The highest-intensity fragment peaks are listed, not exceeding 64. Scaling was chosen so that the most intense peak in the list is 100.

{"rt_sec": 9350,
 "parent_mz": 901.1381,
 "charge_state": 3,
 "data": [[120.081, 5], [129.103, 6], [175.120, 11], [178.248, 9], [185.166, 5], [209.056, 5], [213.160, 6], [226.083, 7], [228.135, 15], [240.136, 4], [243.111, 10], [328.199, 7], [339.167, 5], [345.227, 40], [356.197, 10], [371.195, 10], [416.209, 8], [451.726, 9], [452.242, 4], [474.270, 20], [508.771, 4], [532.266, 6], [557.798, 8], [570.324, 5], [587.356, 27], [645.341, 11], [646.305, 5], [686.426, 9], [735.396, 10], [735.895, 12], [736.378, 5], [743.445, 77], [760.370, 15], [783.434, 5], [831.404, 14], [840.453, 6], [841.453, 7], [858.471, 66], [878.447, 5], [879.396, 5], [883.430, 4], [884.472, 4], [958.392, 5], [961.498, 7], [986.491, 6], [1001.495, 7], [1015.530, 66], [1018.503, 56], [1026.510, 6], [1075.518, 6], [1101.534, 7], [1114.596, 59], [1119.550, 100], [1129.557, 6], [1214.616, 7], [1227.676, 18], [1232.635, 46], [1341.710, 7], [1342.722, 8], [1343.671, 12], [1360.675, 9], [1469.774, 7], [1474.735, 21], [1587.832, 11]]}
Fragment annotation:
175.12 y1 +R
345.23 y3 +GI
474.27 y4 +E
587.36 y5 +L
686.43 y6 +V
743.45 y7 +G
858.47 y8 +N[Deamidated]
1018.50 y9 +C[Carbamidomethyl]
1119.55 y10 +T
1232.64 y11 +L
1474.74 y13 +NQ
1587.83 y14 +L
645.34 b6
760.37 b7 +D
831.40 b8 +A
416.21 b8^2
451.73 b9^2 +A
1015.53 b10 +L
1114.60 b11 +V
557.80 b11^2
1227.68 b12 +L
1341.71 b13 +N
1469.77 b14 +Q
735.40 b14^2
328.20 y3-NH3
570.32 y5-NH3
840.45 y8-H2O
841.45 y8-NH3
1101.53 y10-H2O
1214.62 y11-H2O
1343.67 y12-NH3
240.14 b2-NH3
120.08 b2-H2O^2
783.43 b15-NH3^2
185.17 internal-LV-CO
213.16 internal-LV
228.14 internal-LN
243.11 internal-NQ
356.20 internal-LNQ
371.20 internal-IDAA
735.90 b14^2 isotope
1342.72 b13 isotope
First choice: KQSGMIDAALVLNQLTC[Carbamidomethyl]N[Deamidated]GVLEGIR
Assignment confidence: 0.99
PTMs: carbamidomethylation on C17 and deamidation on N18 | Molecular formula: C114H197N33O38S2 | Calculated mass: 2700.3939 Da | Mass error: -0.5 ppm | Intensity explained: 87% | Cleavages seen: 18 of 24 | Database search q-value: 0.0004 | Order not fixed by the main ion series: K1-I6, G23-I24

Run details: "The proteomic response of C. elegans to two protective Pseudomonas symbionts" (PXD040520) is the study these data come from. Taxonomy: Caenorhabditis elegans. Experimental condition: material: whole body; genotype: wild type; treatment: Pseudomonas lurida MYb11; time: 12 h post L4 (young adult); medium: peptone-free medium plates. Digest: trypsin. Instrument = Orbitrap Fusion Lumos; fragmentation = HCD.